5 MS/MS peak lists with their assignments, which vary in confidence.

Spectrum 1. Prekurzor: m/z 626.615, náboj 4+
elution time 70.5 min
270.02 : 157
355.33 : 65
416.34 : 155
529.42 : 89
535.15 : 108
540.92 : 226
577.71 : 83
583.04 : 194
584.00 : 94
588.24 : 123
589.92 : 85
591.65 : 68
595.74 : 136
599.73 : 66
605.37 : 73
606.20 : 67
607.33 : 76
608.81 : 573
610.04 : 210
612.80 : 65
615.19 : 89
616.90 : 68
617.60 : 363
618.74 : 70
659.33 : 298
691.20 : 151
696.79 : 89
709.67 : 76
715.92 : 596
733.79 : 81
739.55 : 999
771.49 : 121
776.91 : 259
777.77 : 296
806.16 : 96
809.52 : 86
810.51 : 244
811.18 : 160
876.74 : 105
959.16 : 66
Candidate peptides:
#1 SSIAGLLLKPTNEKLSVYTALQR at M+1 (99%)
Modified residues: none
Source protein: Plectin (Plec, Q9QXS1)
Taxon: Mus musculus
Stretches of unproven order: S2-I3, A4-L6, L7-K9, P10-V17, T19-R23
Explained peaks: 588.24 [y5], 810.51 [y14^2], 540.92 [y14^3], 739.55 [y20^3], 806.16 [y22^3], 529.42 [b6], 876.74 [b17^2], 416.34 [y3 or b5], 696.79 [y18^3 or b20^3], 776.91 [b22^3 or y21^3]

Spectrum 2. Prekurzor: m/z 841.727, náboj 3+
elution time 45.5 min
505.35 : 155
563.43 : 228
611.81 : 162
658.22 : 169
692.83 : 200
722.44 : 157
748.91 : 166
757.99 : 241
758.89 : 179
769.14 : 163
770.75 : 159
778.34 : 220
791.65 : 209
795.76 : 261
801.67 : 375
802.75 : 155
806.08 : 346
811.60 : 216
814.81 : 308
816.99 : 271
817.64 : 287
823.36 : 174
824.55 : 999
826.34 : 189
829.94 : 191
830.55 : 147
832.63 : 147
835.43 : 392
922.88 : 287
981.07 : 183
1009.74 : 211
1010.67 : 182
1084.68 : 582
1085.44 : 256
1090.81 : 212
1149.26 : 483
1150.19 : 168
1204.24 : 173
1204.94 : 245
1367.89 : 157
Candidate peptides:
#1 LLEGEDAHLSSSQFSSGSQSSRDV (90%)
Modified residues: none
Cleavage: one end was not made by the enzyme
Stretches of unproven order: G4-H8, L9-Q13, S18-Q19, S20-V24
Explained peaks: 563.43 [y5], 778.34 [y7], 835.43 [y8], 1009.74 [y10], 505.35 [y10^2], 829.94 [y16^2], 1084.68 [y21^2], 1149.26 [y22^2], 1367.89 [b13], 757.99 [b14^2], 801.67 [b15^2], 981.07 [b19^2]

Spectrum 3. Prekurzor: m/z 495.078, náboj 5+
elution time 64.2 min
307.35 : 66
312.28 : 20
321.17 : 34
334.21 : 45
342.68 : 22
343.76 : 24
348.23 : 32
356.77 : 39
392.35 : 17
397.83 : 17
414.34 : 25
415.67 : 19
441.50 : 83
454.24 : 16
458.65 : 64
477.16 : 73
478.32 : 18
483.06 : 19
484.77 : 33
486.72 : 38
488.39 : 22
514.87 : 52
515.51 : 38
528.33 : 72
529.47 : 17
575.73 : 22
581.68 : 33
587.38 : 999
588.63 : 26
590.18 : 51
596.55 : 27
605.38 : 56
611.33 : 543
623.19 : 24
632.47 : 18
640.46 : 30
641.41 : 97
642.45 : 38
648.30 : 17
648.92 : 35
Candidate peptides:
#1 DGKLNLASRLPNYFVRPDLGPK at M+1 (90%)
Modified residues: none
Source protein: Lysine-specific demethylase 3A (Kdm3a, Q6PCM1)
Taxon: Mus musculus
Stretches of unproven order: D1-N5, S8-F14, V15-K22
Explained peaks: 441.50 [y8^2], 587.38 [y15^3], 528.33 [b5], 641.41 [b6], 642.45 [b6 M+1]

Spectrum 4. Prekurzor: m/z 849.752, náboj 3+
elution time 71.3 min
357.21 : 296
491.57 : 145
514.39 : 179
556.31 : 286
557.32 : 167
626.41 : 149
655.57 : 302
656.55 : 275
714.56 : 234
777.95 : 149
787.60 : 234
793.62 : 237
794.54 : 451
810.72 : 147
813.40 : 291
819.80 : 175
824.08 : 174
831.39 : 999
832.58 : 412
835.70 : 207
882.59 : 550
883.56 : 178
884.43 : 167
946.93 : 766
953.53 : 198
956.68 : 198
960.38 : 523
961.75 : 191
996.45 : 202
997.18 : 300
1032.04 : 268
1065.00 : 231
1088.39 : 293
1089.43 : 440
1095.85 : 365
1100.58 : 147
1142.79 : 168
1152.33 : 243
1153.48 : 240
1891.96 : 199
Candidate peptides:
#1 LQQSGEAFVQDDSC[Carbamidomethyl]VN[Deamidated]IVAQLPK (90%)
Modified residues: carbamidomethylation on C14 and deamidation on N16
Source protein: Lysine-specific demethylase 3A (Kdm3a, Q6PCM1)
Taxon: Mus musculus
Stretches of unproven order: L1-Q3, S4-G5, E6-V9, D11-S13, C14-I17, P22-K23
Explained peaks: 357.21 [y3], 556.31 [y5], 655.57 [y6], 1142.79 [y10], 794.54 [y14^2], 1089.43 [y20^2], 514.39 [b5], 960.38 [b9], 1088.39 [b10], 946.93 [b17^2], 996.45 [b18^2], 1032.04 [b19^2], 1095.85 [b20^2], 1152.33 [b21^2], 824.08 [b15-18^2]

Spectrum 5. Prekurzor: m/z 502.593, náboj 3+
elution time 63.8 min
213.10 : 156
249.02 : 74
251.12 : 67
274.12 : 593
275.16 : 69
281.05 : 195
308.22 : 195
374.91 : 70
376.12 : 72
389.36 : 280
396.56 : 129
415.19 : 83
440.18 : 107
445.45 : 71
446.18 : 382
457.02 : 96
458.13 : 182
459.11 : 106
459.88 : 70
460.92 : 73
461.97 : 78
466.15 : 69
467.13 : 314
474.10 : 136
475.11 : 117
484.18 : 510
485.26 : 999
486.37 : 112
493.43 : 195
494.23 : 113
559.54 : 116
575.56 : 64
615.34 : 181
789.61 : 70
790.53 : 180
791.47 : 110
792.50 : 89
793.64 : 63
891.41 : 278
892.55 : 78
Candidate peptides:
#1 QN[Deamidated]QEYQVLLDVR (30%)
#2 QNQ[Deamidated]EYQVLLDVR (10%)
#3 QNQEYQ[Deamidated]VLLDVR (10%)
#4 Q[Deamidated]NQEYQVLLDVR (10%)
#5 other (40%)
Explained peaks for the leading candidate: 274.12 [y2], 389.36 [y3], 615.34 [y5], 308.22 [y5^2], 396.56 [b6^2], 891.41 [b7], 446.18 [b7^2], 559.54 [b9^2], 485.26 [y4-17], 486.37 [y4-17 M+1], 892.55 [b7 M+1]

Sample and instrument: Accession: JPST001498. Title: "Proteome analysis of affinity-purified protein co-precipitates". Species of origin: Mus musculus. The study searched for the phosphatase that dephosphorylates PKA-phosphorylated JMJD1A during beige adipogenesis. FLAG-tagged human JMJD1A or an empty vector was expressed in 3T3-L1 pre-adipocytes, and JMJD1A complexes were tandem affinity purified and analysed by LC-MS/MS to identify interacting proteins. Enzymatic digestion was performed using trypsin. Recorded on LTQ Orbitrap Elite. The fragment scans are low resolution (about ±0.5 m/z).